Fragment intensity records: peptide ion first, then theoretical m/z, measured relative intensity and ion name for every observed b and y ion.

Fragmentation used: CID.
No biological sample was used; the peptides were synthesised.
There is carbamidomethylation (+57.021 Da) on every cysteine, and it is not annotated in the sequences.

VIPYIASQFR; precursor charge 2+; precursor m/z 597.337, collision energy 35
213.160 : 2 b2,
322.187 : 3 y2,
491.261 : 100 y8 2+,
537.278 : 3 y4,
586.360 : 1 b5,
608.315 : 3 y5,
657.397 : 2 b6,
721.399 : 2 y6,
872.488 : 2 b8,
981.515 : 10 y8

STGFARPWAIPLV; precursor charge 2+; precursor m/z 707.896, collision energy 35
328.223 : 39 y3,
441.307 : 4 y4,
487.746 : 1 b9 2+,
544.288 : 4 b10 2+,
585.345 : 2 y10 2+,
592.814 : 10 b11 2+,
613.856 : 2 y11 2+,
620.315 : 9 b6,
649.356 : 32 b12 2+,
664.380 : 2 y12 2+,
698.424 : 14 y6,
795.476 : 3 y7,
903.447 : 2 b8,
951.577 : 1 y8,
974.484 : 6 b9,
1087.568 : 100 b10

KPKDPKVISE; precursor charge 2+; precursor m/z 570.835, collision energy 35
226.155 : 15 b2,
235.092 : 12 y2,
347.716 : 4 b6 2+,
348.177 : 4 y3,
397.250 : 8 b7 2+,
447.245 : 1 y4,
453.792 : 29 b8 2+,
458.261 : 1 y8 2+,
469.277 : 57 b4,
497.308 : 42 b9 2+,
506.787 : 33 y9 2+,
672.393 : 100 y6,
694.425 : 8 b6,
787.420 : 6 y7,
793.493 : 23 b7,
906.577 : 13 b8,
915.515 : 14 y8,
993.609 : 4 b9,
1012.567 : 13 y9

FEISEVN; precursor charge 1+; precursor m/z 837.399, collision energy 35
277.118 : 7 b2,
361.172 : 2 y3,
390.202 : 12 b3,
448.204 : 10 y4,
477.234 : 3 b4,
561.288 : 14 y5,
606.277 : 30 b5,
705.345 : 100 b6

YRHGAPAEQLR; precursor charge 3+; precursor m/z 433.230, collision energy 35
175.119 : 1 y1,
229.119 : 2 b3 2+,
257.630 : 5 b4 2+,
273.156 : 2 y4 2+,
288.203 : 1 y2,
293.148 : 20 b5 2+,
320.172 : 1 b2,
341.675 : 7 b6 2+,
357.201 : 100 y6 2+,
377.193 : 6 b7 2+,
392.719 : 2 y7 2+,
416.262 : 4 y3,
421.230 : 3 y8 2+,
441.714 : 2 b8 2+,
457.231 : 1 b3,
489.759 : 2 y9 2+,
505.744 : 11 b9 2+,
514.252 : 2 b4,
545.304 : 11 y4,
562.286 : 1 b10 2+,
585.289 : 41 b5,
616.341 : 8 y5,
713.394 : 14 y6

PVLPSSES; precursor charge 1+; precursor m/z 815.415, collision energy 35
310.213 : 1 b3,
322.124 : 2 y3,
494.297 : 3 b5,
506.209 : 100 y5,
581.329 : 6 b6,
619.293 : 29 y6,
710.372 : 25 b7

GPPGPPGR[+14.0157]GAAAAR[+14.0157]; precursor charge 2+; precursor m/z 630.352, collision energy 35
189.135 : 22 y1,
252.134 : 7 b3,
260.172 : 7 y2,
309.156 : 7 b4,
331.209 : 5 y3,
365.703 : 2 b8 2+,
394.214 : 4 b9 2+,
402.246 : 5 y4,
406.208 : 11 b5,
427.751 : 6 y9 2+,
429.733 : 2 b10 2+,
473.283 : 3 y5,
476.278 : 27 y10 2+,
500.770 : 7 b12 2+,
503.261 : 6 b6,
504.789 : 14 y11 2+,
530.305 : 43 y6,
536.288 : 37 b13 2+,
553.315 : 73 y12 2+,
560.283 : 16 b7,
601.841 : 47 y13 2+,
700.421 : 9 y7,
730.399 : 13 b8,
757.443 : 3 y8,
787.421 : 4 b9,
854.495 : 9 y9,
858.458 : 9 b10,
929.495 : 11 b11,
1000.532 : 11 b12,
1008.570 : 29 y11,
1071.569 : 100 b13,
1105.623 : 4 y12